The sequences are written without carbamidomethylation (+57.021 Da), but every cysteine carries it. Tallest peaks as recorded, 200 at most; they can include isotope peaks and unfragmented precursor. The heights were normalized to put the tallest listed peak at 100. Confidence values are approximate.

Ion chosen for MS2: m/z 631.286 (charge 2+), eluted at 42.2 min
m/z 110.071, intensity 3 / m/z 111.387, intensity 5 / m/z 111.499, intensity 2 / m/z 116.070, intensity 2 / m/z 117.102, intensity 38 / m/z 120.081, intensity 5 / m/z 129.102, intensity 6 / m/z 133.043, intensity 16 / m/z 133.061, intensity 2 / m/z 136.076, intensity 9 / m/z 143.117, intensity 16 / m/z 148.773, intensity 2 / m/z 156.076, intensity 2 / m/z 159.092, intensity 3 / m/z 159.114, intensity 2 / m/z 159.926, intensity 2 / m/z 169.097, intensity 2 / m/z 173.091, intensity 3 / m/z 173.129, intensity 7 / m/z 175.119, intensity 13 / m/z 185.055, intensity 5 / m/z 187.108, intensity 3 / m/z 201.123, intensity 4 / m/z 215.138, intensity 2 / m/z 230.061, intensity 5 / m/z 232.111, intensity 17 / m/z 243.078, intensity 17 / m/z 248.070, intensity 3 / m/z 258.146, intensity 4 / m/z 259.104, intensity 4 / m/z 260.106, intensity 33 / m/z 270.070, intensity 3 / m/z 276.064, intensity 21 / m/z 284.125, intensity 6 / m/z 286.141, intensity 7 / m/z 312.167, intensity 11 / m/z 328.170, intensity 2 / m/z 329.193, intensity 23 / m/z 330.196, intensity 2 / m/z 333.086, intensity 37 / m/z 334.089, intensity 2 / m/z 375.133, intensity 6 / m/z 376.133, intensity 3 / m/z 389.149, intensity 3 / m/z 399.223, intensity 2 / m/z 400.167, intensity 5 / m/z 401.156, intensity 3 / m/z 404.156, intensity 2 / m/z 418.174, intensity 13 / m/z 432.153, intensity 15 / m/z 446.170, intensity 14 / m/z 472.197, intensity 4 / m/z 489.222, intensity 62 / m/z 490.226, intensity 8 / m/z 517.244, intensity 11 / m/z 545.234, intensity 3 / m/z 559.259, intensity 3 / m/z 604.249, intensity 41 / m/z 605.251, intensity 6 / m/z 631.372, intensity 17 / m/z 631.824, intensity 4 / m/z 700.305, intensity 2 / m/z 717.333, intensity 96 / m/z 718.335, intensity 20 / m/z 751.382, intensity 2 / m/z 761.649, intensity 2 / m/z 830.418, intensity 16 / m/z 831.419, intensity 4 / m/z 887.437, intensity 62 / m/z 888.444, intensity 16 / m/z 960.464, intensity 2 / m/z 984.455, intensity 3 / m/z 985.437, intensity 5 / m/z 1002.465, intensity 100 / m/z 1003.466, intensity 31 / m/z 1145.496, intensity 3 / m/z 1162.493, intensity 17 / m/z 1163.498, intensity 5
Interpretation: VCDGILDCPGR, 0.99
Modified residues: only the fixed ones
Calculated mass: 1260.5591 Da
Matched intensity: 77%
Bond coverage: 9 of 10
Protein's organism: Homo sapiens
Neutral mass: 1260.557 Da
Assigned peaks: 133.04: C(cam) immonium, 175.12: y1+, 232.11: a2+, 248.07: internal-CD-CO, 260.11: b2+, 276.06: internal-CD, 286.14: internal-DGI, 312.17: y3-NH3+, 329.19: y3+, 330.20: y3+ isotope, 333.09: internal-CDG, 334.09: internal-CDG isotope, 375.13: b3+, 376.13: b3+ isotope, 389.15: internal-LDC, 399.22: internal-DGIL, 404.16: a4+, 432.15: b4+, 446.17: internal-CDGI, 472.20: y4-NH3+, 489.22: y4+, 490.23: y4+ isotope, 517.24: a5+, 545.23: b5+, 604.25: y5+, 605.25: y5+ isotope, 700.31: y6-NH3+, 717.33: y6+, 718.34: y6+ isotope, 830.42: y7+, 831.42: y7+ isotope, 887.44: y8+, 888.44: y8+ isotope, 984.46: y9-H2O+, 985.44: y9-NH3+, 1002.47: y9+, 1003.47: y9+ isotope, 1162.49: y10+, 1163.50: y10+ isotope

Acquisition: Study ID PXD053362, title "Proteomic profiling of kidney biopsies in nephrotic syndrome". Sample source (organism): Homo sapiens. Experimental condition: material: laser-microdissected kidney biopsy tissue (FFPE); clinical group: idiopathic nephrotic syndrome. Enzymatic digestion was performed using trypsin. Measured on Orbitrap Exploris 480 (HCD).